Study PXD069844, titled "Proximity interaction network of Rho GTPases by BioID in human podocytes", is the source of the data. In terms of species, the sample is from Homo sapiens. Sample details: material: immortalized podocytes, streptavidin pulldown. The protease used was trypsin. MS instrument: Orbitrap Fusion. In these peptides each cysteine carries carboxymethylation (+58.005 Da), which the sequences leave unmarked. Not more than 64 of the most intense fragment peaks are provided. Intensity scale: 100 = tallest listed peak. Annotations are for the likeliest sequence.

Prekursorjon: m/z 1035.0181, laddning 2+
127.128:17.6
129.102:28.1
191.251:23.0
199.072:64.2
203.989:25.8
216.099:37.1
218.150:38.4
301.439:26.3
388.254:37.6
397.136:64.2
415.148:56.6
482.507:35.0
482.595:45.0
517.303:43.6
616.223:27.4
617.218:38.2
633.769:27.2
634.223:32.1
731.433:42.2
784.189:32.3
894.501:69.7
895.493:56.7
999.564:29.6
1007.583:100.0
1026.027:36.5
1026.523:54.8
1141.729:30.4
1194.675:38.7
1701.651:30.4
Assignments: 218.15: y2; 388.25: y4; 517.30: y5; 731.43: y7; 894.50: y8; 1007.58: y9; 216.10: b2; 634.22: b6; 129.10: y1-H2O; 199.07: b2-NH3; 415.15: b4-NH3; 616.22: b6-H2O; 1026.03: p-H2O^2; 1026.52: p-NH3^2
Putative IDs: {"QSSESDIESVIYTIEAVAK": 0.90}
Chemical formula: C89H145N21O35
Monoisotopic mass: 2068.0212 Da
Precursor mass error: +0.2 ppm
Share of listed intensity explained: 56%
Cleavages seen: 8 of 18
Taxon: Homo sapiens
Observed mass: 2068.022 Da